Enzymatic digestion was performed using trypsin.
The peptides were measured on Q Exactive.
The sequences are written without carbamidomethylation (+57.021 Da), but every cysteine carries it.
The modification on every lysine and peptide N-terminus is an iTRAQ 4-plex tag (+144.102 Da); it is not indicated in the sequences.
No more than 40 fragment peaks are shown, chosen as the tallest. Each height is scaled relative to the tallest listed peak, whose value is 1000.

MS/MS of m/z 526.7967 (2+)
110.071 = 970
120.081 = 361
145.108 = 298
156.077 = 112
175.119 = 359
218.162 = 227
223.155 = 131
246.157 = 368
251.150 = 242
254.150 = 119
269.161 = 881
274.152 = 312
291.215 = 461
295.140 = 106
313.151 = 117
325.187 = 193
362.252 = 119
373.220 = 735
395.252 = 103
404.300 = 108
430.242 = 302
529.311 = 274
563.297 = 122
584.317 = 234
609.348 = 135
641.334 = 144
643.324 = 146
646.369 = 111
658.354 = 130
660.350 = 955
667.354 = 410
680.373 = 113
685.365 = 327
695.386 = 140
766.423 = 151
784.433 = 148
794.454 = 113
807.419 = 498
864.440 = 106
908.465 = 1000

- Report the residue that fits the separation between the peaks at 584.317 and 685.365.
  The spacing of 101.048 matches threonine (T), whose residue mass is 101.048.

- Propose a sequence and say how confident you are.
  1) EVPNTVHL - 98%

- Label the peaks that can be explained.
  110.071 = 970 H immonium
120.081 = 361 unassigned
145.108 = 298 whole tag
156.077 = 112 unassigned
175.119 = 359 unassigned
218.162 = 227 unassigned
223.155 = 131 unassigned
246.157 = 368 a1
251.150 = 242 y2-18
254.150 = 119 unassigned
269.161 = 881 y2
274.152 = 312 b1
291.215 = 461 unassigned
295.140 = 106 int PNT-18
313.151 = 117 int PNT
325.187 = 193 unassigned
362.252 = 119 unassigned
373.220 = 735 b2
395.252 = 103 unassigned
404.300 = 108 unassigned
430.242 = 302 unassigned
529.311 = 274 unassigned
563.297 = 122 unassigned
584.317 = 234 b4
609.348 = 135 unassigned
641.334 = 144 unassigned
643.324 = 146 unassigned
646.369 = 111 unassigned
658.354 = 130 unassigned
660.350 = 955 unassigned
667.354 = 410 b5-18
680.373 = 113 y6
685.365 = 327 b5
695.386 = 140 unassigned
766.423 = 151 b6-18
784.433 = 148 b6
794.454 = 113 unassigned
807.419 = 498 unassigned
864.440 = 106 unassigned
908.465 = 1000 unassigned

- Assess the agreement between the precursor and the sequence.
  Calculated m/z 526.7965 implies an error of +0.4 ppm.

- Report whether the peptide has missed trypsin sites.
  No missed cleavages.

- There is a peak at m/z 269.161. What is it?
  Peak m/z 269.161 -> y2: the last 2 residues (HL), charge 1+.

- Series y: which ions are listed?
  y2 and y6.